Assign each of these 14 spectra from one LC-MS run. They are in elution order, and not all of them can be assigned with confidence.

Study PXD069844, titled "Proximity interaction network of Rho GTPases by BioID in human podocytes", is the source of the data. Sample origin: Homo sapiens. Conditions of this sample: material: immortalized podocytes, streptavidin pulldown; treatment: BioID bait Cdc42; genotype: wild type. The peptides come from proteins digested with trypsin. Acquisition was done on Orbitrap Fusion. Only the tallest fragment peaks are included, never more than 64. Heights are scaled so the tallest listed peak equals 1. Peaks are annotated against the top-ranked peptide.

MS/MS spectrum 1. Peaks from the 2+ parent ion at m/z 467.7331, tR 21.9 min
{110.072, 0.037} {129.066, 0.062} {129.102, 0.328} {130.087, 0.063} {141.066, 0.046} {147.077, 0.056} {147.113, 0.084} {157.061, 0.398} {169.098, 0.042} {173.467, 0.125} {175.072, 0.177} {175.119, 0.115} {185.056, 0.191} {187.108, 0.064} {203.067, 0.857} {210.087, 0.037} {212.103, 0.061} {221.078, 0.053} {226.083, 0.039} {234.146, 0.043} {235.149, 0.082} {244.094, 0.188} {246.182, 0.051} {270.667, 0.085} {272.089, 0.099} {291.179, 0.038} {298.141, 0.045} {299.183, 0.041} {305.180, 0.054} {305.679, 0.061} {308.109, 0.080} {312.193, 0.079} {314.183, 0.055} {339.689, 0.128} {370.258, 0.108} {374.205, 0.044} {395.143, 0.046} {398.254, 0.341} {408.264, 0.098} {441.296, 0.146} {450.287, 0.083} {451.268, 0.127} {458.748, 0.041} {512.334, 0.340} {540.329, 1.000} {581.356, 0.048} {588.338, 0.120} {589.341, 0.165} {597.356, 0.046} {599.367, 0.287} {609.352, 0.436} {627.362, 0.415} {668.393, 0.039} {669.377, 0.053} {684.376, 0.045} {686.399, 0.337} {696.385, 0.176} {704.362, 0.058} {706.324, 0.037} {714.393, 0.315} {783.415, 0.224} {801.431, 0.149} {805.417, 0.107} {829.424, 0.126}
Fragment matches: 540.329 b6, 203.067 y2-H2O, 609.352 b7-H2O, 627.362 b7, 157.061 internal SS-H2O, 398.254 b4, 512.334 a6, 686.399 a8, 714.393 b8, 599.367 a7, 783.415 b9-H2O, 175.072 internal SS, 696.385 b8-H2O, 801.431 b9, 370.258 a4, 270.667 b6++, 235.149 b5++, 308.109 y3, 147.077 internal SS-CO, 314.183 b7++, 305.180 b7-H2O++, 221.078 y2, 395.143 y4, 299.183 b3
Possible peptides:
1) RAAVAASSSS[Formyl] (0.70)
2) RAAVAASSS[Formyl]S (0.20)
The peaks do not settle the modification site.
Protein's organism: Homo sapiens

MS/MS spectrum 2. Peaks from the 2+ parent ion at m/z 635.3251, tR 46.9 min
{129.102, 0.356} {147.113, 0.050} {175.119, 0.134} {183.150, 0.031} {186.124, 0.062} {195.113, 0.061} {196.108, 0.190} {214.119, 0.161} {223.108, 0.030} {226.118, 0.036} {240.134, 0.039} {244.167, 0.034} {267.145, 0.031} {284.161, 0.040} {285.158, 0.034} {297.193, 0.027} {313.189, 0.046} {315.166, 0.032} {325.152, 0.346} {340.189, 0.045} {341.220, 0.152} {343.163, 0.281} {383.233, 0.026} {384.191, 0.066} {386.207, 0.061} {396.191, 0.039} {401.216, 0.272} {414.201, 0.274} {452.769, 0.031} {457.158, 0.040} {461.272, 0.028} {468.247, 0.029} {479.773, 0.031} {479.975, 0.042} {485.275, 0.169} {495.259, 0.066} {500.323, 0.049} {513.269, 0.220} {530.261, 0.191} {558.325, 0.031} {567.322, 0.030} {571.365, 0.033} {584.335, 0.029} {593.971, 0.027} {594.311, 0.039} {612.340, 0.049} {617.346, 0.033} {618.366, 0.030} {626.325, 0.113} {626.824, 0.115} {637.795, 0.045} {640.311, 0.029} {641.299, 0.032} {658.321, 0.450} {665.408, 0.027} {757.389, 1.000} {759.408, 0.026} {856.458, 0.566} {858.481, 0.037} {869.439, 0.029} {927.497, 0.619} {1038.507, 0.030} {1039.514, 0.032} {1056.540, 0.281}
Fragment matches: 757.389 y6, 927.497 y8, 856.458 y7, 658.321 y5, 325.152 b3-H2O, 343.163 b3, 1056.540 y9, 414.201 b4, 401.216 y3, 513.269 b5, 530.261 y4, 196.108 b2-H2O, 485.275 a5, 214.119 b2, 175.119 y1, 626.824 prec-H2O++ isotope, 626.325 prec-H2O++, 495.259 b5-H2O, 384.191 y3-NH3, 186.124 a2, 386.207 a4, 612.340 b6, 396.191 b4-H2O, 641.299 y5-NH3, 1039.514 y9-NH3, 315.166 a3, 640.311 y5-H2O, 869.439 b8
Possible peptides:
1) [Formyl]-GKEAVVQEPER (0.80)
2) GK[Formyl]EAVVQEPER (0.05)
The peaks do not settle the modification site.
Protein's organism: Homo sapiens

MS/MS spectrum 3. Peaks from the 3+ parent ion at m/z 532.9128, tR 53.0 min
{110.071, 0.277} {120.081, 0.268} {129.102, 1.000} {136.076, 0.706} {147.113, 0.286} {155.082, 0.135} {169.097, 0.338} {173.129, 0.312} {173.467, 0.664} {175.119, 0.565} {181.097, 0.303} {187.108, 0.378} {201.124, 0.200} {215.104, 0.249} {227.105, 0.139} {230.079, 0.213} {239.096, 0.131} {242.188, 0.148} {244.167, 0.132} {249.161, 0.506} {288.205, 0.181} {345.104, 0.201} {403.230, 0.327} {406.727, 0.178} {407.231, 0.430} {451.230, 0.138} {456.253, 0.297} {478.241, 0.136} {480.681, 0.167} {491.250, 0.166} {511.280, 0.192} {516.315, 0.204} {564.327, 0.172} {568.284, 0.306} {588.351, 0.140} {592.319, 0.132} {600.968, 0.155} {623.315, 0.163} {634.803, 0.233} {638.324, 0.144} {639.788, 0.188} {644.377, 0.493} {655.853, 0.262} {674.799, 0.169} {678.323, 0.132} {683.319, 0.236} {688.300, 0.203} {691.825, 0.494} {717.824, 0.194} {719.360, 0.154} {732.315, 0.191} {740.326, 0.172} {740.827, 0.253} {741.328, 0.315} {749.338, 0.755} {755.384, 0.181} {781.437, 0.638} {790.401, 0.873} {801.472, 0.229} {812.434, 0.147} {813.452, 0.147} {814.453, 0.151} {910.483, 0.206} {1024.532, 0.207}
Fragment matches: 749.338 y12++, 781.437 y6, 175.119 y1, 691.825 y11++, 644.377 y5, 187.108 a2, 403.230 y3, 741.328 y12-NH3++ isotope, 568.284 y9-H2O++, 110.071 immonium H, 740.827 y12-NH3++, 215.104 b2, 683.319 y11-NH3++, 634.803 y10++, 1024.532 y8, 910.483 y7, 516.315 y4, 345.104 internal DND, 288.205 y2, 740.326 y12-H2O++
Possible peptides:
1) VDNDENEHQLS[Formyl]LR (0.90)
Modifications: formylation on S11
Elemental formula: C64H101N21O27
Calculated mass: 1595.7176 Da
Protein's organism: Homo sapiens

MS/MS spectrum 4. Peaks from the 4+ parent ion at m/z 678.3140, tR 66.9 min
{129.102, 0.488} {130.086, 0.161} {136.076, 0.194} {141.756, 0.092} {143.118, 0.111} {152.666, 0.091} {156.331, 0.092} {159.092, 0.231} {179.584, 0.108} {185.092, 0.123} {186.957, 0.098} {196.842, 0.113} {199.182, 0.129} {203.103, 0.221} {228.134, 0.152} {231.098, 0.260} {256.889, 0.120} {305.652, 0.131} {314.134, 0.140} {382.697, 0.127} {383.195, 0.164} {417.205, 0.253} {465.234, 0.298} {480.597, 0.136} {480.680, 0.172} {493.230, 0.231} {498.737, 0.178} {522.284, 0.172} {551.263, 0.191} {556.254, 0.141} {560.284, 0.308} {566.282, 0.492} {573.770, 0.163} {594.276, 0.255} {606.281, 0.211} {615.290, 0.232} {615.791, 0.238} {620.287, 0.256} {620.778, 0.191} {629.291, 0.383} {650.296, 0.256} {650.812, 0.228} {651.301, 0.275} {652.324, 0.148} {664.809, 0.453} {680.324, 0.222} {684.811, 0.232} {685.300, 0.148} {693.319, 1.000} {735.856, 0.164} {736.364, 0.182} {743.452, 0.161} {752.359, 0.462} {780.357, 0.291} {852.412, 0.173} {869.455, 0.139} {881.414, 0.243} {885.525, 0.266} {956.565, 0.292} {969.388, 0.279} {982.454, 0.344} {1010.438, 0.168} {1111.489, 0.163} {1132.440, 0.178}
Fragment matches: -
Possible peptides: unknown

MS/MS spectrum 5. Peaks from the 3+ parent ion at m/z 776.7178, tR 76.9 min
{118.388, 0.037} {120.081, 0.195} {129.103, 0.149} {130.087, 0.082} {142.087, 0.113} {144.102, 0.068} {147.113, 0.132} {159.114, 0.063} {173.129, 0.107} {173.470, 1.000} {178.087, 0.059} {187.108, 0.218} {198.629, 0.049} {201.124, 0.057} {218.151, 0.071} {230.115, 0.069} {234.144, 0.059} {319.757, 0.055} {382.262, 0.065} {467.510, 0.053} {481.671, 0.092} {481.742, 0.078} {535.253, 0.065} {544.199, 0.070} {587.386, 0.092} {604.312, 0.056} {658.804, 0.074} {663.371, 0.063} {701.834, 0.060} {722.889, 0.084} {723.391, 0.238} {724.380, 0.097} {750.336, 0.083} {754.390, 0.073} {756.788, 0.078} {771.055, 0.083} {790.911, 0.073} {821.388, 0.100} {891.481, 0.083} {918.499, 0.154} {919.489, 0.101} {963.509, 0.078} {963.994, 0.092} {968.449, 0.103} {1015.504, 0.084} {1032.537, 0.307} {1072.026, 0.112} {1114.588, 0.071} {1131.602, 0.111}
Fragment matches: 1032.537 y10, 120.081 immonium F, 918.499 y9, 129.103 y1-H2O, 147.113 y1, 1131.602 y11, 968.449 b8, 587.386 y6, 1015.504 y10-NH3, 771.055 prec-NH3+++, 750.336 b6, 130.087 y1-NH3, 754.390 y14++, 218.151 y2, 1114.588 y11-NH3, 535.253 b9++, 159.114 a1, 201.124 y2-NH3
Possible peptides:
1) K[Carboxymethyl]TC[Carboxymethyl]TTVAFTQVNSEDKGALAK (0.70)

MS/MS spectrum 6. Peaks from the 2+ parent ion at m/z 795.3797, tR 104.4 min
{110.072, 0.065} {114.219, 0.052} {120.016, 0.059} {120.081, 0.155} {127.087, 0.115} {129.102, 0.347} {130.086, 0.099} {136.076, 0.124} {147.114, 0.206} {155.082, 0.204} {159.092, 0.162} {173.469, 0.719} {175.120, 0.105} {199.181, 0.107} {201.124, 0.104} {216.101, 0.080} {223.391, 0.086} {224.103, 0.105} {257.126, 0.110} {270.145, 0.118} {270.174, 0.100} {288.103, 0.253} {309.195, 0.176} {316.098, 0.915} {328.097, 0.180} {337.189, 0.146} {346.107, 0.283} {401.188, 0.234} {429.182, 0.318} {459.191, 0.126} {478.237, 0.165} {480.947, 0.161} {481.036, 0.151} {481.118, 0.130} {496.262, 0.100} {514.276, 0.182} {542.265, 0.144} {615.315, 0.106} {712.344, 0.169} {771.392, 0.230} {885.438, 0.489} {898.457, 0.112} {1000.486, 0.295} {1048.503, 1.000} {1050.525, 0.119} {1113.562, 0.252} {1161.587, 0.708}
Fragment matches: 1048.503 y9, 316.098 b3, 1161.587 y10, 885.438 y8, 129.102 y1-H2O, 429.182 b4, 288.103 a3, 401.188 a4, 771.392 y7, 147.114 y1, 155.082 b2, 514.276 a5, 542.265 b5, 136.076 immonium Y, 127.087 a2, 130.086 y1-NH3
Possible peptides:
1) GPC[Carboxymethyl]IIYNEDN[Ammonia-loss]GIIK (0.65)

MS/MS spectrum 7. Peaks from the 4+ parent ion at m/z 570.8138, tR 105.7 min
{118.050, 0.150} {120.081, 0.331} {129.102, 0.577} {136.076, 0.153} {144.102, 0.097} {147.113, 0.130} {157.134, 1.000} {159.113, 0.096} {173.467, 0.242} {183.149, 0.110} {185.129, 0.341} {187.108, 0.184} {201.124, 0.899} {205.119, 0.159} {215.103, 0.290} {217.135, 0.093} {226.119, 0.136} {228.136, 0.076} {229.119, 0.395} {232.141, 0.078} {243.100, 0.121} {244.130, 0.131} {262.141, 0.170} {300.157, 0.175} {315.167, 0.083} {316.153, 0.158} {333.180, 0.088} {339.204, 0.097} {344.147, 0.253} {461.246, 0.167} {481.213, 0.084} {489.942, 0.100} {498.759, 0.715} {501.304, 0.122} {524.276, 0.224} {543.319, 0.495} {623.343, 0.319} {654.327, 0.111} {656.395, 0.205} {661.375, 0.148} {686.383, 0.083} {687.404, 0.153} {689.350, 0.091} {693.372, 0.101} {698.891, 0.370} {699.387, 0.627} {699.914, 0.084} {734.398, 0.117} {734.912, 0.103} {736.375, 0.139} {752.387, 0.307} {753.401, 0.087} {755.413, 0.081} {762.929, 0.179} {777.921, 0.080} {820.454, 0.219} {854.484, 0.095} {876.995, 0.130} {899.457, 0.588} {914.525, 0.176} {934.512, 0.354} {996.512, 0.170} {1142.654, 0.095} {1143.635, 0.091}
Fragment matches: -
Possible peptides: not identified

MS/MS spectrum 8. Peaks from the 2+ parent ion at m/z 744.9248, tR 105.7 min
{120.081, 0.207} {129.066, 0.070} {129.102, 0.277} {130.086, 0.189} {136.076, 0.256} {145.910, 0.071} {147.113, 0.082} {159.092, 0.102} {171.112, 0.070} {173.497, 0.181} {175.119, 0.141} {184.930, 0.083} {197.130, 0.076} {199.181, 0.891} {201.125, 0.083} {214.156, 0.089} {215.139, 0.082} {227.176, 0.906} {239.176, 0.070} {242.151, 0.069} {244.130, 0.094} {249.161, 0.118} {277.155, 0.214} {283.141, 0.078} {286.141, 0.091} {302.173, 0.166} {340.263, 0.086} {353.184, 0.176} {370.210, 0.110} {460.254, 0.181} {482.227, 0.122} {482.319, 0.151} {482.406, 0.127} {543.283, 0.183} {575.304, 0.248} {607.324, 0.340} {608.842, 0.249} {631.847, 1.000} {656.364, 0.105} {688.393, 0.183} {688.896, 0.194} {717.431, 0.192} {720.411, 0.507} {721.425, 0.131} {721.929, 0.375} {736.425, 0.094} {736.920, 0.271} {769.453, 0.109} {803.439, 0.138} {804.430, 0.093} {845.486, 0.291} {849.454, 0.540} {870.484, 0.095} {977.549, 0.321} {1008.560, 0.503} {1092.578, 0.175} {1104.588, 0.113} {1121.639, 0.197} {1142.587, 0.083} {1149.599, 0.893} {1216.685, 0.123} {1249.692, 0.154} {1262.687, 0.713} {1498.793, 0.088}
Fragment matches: 631.847 y11++, 227.176 b2, 1149.599 y10, 199.181 a2, 1262.687 y11, 849.454 y7, 720.411 y6, 607.324 y5, 977.549 y8, 575.304 y10++, 120.081 immonium F, 688.896 y12++ isotope, 688.393 y12++, 460.254 y4, 1092.578 y9, 175.119 y1, 769.453 b7, 244.130 internal DK, 736.425 prec-NH3++, 286.141 internal IGD, 340.263 b3
Possible peptides:
1) LIIGDKEIFGIS[Formyl]R (0.85)
Modifications: formylation on S12
Elemental formula: C68H113N17O20
Calculated mass: 1487.8348 Da
Protein's organism: Escherichia coli

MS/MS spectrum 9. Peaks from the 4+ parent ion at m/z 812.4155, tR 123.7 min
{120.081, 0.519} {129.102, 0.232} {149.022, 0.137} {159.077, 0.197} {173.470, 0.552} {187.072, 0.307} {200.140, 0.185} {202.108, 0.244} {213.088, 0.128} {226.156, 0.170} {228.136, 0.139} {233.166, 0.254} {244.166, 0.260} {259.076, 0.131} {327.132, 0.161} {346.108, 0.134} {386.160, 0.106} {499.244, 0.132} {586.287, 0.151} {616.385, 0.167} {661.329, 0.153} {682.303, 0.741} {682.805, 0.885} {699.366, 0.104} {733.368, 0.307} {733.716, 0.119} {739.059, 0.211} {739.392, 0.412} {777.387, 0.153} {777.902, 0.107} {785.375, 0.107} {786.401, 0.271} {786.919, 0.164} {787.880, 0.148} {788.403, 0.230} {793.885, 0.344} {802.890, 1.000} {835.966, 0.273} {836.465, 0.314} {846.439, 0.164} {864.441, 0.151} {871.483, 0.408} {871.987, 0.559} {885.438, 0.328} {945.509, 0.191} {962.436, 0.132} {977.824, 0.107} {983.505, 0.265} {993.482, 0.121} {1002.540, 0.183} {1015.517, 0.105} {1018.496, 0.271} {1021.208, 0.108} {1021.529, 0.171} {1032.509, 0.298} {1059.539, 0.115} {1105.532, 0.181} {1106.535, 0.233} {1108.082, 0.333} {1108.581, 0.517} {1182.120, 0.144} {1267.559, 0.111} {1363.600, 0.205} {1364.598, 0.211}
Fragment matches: 871.987 y15++ isotope, 120.081 immonium F, 1108.581 y19++ isotope, 739.392 y19+++ isotope, 871.483 y15++, 1108.082 y19++, 885.438 b9, 836.465 y14++ isotope, 187.072 b2, 1032.509 b10, 835.966 y14++, 244.166 y2, 129.102 y1-H2O, 739.059 y19+++, 159.077 a2, 226.156 y2-H2O, 616.385 y5, 327.132 internal PDN
Possible peptides:
1) GELN[Deamidated]GKEGVFPDNFAVQINELDKDFPKPK (0.65)

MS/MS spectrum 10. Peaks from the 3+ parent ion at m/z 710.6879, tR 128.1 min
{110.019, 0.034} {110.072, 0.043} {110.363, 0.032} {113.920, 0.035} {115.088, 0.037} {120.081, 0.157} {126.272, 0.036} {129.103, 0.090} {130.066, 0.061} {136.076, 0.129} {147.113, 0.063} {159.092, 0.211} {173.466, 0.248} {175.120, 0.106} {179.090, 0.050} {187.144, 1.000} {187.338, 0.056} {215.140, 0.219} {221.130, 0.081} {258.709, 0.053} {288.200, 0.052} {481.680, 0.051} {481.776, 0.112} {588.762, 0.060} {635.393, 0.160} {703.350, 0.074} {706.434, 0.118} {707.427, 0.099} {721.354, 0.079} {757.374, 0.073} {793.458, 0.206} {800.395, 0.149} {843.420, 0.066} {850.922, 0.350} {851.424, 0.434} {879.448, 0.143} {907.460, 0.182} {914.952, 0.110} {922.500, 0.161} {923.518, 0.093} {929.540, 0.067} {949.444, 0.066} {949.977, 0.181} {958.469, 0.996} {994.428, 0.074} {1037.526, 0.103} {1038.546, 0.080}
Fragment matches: -
Possible peptides: no reliable match

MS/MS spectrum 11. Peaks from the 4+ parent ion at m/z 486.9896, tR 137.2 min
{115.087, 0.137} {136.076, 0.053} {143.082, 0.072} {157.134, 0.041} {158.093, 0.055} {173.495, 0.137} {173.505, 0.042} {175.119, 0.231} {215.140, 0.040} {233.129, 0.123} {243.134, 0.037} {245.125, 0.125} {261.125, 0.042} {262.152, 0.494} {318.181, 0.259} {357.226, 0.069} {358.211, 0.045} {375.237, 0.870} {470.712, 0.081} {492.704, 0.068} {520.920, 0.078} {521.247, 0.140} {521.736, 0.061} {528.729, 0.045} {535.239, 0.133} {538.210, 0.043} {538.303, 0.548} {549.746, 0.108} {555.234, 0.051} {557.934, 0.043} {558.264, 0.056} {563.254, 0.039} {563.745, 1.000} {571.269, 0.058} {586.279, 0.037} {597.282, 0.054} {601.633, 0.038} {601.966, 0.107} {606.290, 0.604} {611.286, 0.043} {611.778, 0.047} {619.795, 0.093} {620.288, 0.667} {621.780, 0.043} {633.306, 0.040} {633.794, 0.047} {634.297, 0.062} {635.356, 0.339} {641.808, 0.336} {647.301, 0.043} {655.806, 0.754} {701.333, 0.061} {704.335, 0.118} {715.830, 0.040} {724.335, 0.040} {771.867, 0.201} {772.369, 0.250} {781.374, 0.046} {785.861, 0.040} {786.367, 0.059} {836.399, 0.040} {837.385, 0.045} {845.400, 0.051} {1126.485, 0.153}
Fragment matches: 375.237 y3, 538.303 y4, 262.152 y2, 635.356 y5, 318.181 y5++, 772.369 y13-NH3++, 175.119 y1, 771.867 y13-H2O++, 1126.485 b10, 115.087 a2, 245.125 y2-NH3, 233.129 internal PY-CO, 143.082 b2, 357.226 y3-H2O, 158.093 y1-NH3, 136.076 immonium Y, 845.400 y14++, 358.211 y3-NH3, 261.125 internal PY, 715.830 y12-NH3++, 836.399 y14-H2O++, 724.335 y12++, 215.140 internal LE-CO, 586.279 y10++, 243.134 internal LE
Possible peptides:
1) AALELFEQEGLAPYLSR + a calcium ion in place of two protons (+37.947 Da) (site open) (0.90)
Protein's organism: Escherichia coli

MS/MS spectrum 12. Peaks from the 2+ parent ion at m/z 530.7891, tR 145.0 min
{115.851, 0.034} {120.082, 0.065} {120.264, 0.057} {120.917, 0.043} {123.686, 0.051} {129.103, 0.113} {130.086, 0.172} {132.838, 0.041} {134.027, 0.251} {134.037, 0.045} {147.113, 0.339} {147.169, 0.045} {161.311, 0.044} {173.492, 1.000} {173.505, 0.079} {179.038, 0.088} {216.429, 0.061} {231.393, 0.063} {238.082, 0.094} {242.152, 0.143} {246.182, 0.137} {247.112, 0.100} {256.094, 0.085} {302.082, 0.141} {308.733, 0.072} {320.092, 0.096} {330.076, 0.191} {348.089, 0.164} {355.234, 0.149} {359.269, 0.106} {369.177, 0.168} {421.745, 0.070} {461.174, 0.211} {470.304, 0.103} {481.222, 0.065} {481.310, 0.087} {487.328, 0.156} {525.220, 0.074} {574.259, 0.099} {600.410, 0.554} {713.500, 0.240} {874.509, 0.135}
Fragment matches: 600.410 y5, 147.113 y1, 713.500 y6, 461.174 b4, 330.076 b3-H2O, 130.086 y1-NH3, 348.089 b3, 487.328 y4, 355.234 internal ILQ, 242.152 internal LQ, 246.182 y2, 874.509 y7, 129.103 y1-H2O, 359.269 y3, 470.304 y4-NH3, 574.259 b5, 320.092 a3
Possible peptides:
1) [Formyl]-ASC[Carboxymethyl]ILQLVK (0.90)
Modifications: formylation on the N-terminus and carboxymethylation on C3
Elemental formula: C46H81N11O15S
Calculated mass: 1059.5634 Da
Protein's organism: Homo sapiens

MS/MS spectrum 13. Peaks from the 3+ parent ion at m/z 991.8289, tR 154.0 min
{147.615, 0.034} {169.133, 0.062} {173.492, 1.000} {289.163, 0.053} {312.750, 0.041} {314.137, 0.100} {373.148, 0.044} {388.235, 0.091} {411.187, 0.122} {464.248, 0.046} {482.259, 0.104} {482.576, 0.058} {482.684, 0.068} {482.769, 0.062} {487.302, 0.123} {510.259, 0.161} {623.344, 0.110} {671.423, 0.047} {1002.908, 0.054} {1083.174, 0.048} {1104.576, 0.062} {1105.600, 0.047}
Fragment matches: 510.259 b5, 487.302 y4, 411.187 b4, 623.344 b6, 314.137 b3, 388.235 y3, 1104.576 y10, 289.163 y2
Possible peptides:
1) [Formyl]-IDGPVISESTPIAETIM[Oxidation]ASSNESLVVNR (0.40)

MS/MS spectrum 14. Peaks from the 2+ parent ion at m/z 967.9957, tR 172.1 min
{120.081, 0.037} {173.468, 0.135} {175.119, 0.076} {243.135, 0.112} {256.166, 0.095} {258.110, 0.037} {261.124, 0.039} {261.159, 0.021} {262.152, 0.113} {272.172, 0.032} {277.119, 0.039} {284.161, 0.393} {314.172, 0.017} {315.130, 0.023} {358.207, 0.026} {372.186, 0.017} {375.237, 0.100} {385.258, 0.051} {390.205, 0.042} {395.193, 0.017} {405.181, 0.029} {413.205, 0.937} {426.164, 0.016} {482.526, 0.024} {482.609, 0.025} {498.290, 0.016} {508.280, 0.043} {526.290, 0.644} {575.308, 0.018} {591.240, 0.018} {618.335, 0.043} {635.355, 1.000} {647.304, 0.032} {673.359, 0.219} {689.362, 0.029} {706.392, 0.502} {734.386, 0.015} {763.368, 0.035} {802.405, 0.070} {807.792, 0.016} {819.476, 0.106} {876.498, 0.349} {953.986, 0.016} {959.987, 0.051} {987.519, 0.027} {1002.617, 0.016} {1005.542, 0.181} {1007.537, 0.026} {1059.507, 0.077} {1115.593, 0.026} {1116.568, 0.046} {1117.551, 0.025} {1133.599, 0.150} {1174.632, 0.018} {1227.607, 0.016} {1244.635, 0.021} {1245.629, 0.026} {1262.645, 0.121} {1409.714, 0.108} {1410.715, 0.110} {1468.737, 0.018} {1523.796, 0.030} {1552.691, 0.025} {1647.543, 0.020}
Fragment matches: 635.355 y5, 413.205 b4, 526.290 b5, 706.392 y6, 284.161 b3, 876.498 y8, 673.359 b6, 1005.542 y9, 1133.599 y10, 1262.645 y11, 262.152 y2, 243.135 internal LE, 1410.715 y12 isotope, 1409.714 y12, 819.476 y7, 375.237 y3, 256.166 a3, 1059.507 b9, 175.119 y1, 802.405 b7, 1116.568 y10-NH3, 508.280 b5-H2O, 390.205 internal ELF, 261.124 internal PY, 277.119 internal FE, 258.110 internal EQ, 120.081 immonium F, 689.362 y6-NH3, 405.181 internal FEQ, 1115.593 y10-H2O, 1245.629 y11-NH3, 358.207 y3-NH3, 315.130 internal QEG, 261.159 internal LF, 1244.635 y11-H2O, 314.172 internal ALE, 395.193 b4-H2O
Possible peptides:
1) [Formyl]-AALELFEQEGLAPYLSR (0.90)
Modifications: formylation on the N-terminus
Elemental formula: C88H135N21O28
Calculated mass: 1933.9785 Da
Protein's organism: Escherichia coli